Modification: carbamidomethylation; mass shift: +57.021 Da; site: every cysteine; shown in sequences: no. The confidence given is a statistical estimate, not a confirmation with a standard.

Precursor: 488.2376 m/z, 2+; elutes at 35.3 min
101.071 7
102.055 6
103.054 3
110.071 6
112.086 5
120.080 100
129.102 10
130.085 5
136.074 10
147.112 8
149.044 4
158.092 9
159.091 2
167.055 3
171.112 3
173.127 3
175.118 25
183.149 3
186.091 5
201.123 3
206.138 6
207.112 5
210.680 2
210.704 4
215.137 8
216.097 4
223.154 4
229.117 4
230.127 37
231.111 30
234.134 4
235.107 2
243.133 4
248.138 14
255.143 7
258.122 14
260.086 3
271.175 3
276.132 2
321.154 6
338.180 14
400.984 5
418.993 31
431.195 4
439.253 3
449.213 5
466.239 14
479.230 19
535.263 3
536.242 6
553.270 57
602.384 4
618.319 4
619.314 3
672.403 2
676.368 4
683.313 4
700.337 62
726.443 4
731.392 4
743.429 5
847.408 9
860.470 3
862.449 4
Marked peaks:
175.118	y1 +R
338.180	y2 +Y
466.239	y3 +Q
553.270	y4 +S
700.337	y5 +F
847.408	y6 +F
276.132	b2 +QF
158.092	y1-NH3
321.154	y2-NH3
449.213	y3-NH3
535.263	y4-H2O
536.242	y4-NH3
683.313	y5-NH3
258.122	b2-H2O
101.071	a1
248.138	a2
479.230	parent-H2O 2+
207.112	int FS-CO
216.097	int SQ
235.107	int FS
112.086	imm(R-NH3)
120.080	imm(F)
136.074	imm(Y)
Best match: QFFSQYR
Confidence: 0.99
Competing matches: n/a
PTMs: none | Elemental formula: C46H62N12O12 | Calculated monoisotopic mass: 974.4610 Da | Mass error: -0.4 ppm | Backbone bonds with an ion: 6 of 6 | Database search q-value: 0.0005 | Residues the ladder does not order: none

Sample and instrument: The proteins had been digested by trypsin. Instrument = Q Exactive HF-X.